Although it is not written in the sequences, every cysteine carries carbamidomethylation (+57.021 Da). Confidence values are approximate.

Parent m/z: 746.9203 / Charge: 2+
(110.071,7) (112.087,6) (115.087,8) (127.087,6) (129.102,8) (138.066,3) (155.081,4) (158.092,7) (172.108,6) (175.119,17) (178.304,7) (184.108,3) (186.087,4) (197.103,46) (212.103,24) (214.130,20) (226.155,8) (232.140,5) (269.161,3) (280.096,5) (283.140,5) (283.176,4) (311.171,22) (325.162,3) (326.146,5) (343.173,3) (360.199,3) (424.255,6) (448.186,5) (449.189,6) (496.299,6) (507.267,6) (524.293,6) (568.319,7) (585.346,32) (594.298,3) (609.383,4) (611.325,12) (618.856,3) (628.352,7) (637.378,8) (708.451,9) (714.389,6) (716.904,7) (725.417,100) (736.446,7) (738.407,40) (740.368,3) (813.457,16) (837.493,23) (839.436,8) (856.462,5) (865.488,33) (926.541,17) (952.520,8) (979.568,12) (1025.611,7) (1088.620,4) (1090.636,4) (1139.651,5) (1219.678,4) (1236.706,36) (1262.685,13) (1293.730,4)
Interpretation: GRPNVIVEPK(carb)QGR
Estimated confidence: 90%
Alternative assignments: none
Mods: carbamylation on K10 | Monoisotopic mass: 1491.8270 Da | Mass error: -0.6 ppm | Bond coverage: 8 of 12 | Source protein: Basement membrane-specific heparan sulfate proteoglycan core protein (O3P69_003490, A0AAW0UMJ9) | Protein positions: 1109-1121 | Taxon: Scylla paramamosain | Measured neutral mass: 1491.826 Da | Stretches of unproven order: G1-R2, P3-V5, P9-K10
Peaks accounted for:
* 112.087 = imm. R-NH3
* 158.092 = y1-NH3
* 175.119 = y1
* 197.103 = b2-NH3
* 214.130 = b2
* 232.140 = y2
* 311.171 = internal-PNV
* 343.173 = y3-NH3
* 360.199 = y3
* 424.255 = internal-PNVI
* 496.299 = a5
* 507.267 = b5-NH3
* 524.293 = b5
* 609.383 = a6
* 611.325 = y5-NH3
* 628.352 = y5
* 637.378 = b6
* 708.451 = a7
* 736.446 = b7
* 738.407 = prec-NH3^2
* 740.368 = y6-NH3
* 837.493 = a8
* 839.436 = y7-NH3
* 856.462 = y7
* 865.488 = b8
* 952.520 = y8-NH3
* 1262.685 = y11-NH3

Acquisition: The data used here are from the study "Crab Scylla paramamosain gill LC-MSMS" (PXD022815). The sample comes from Scylla paramamosain. Gill proteins extracted with 8 M urea and sonication, cleaned up, separated by SDS-PAGE in five fractions, in-gel trypsin digestion, fractions pooled; C18 nanoLC with 194 min gradient on Orbitrap Fusion Lumos, DDA HCD; MaxQuant LFQ. The digesting enzyme was trypsin. MS instrument: Orbitrap Fusion Lumos | fragmentation: HCD.